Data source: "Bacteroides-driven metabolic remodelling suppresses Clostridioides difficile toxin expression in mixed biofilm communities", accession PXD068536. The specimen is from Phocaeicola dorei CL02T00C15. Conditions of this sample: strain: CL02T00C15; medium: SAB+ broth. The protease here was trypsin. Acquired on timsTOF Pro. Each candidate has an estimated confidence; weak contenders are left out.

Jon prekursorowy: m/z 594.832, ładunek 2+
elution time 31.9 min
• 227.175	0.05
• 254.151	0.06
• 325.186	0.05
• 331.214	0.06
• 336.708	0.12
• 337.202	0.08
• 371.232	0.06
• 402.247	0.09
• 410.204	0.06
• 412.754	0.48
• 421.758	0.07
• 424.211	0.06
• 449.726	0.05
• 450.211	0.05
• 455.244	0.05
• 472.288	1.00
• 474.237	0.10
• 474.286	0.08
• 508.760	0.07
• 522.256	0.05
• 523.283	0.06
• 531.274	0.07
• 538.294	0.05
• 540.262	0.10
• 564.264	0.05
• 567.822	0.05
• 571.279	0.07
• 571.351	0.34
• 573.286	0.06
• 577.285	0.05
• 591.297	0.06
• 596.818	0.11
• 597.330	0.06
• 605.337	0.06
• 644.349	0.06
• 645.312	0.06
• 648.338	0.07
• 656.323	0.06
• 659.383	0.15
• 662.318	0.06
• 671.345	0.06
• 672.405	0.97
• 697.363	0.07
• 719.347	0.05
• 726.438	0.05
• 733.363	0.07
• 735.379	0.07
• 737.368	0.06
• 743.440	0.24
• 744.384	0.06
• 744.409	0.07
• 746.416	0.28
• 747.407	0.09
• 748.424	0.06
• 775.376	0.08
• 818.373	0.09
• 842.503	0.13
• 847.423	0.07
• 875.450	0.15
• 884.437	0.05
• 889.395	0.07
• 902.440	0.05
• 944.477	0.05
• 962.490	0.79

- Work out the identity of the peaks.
  331.214 is y3 +GVR | 402.247 is y4 +A | 659.383 is y7 +SVA | 746.416 is y8 +S | 875.450 is y9 +E | 962.490 is y10 +S | 538.294 is y11²⁺ +I | 227.175 is b2 +II | 944.477 is y10-H2O

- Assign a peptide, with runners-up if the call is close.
  IISESSVAAGVR, probability 0.99

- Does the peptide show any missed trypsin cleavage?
  None present.

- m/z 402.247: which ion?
  m/z 402.247 is due to y4, that is, the last 4 residues (AGVR), charge 1+.

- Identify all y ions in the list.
  y3, y4, y7, y8, y9, y10 and y11.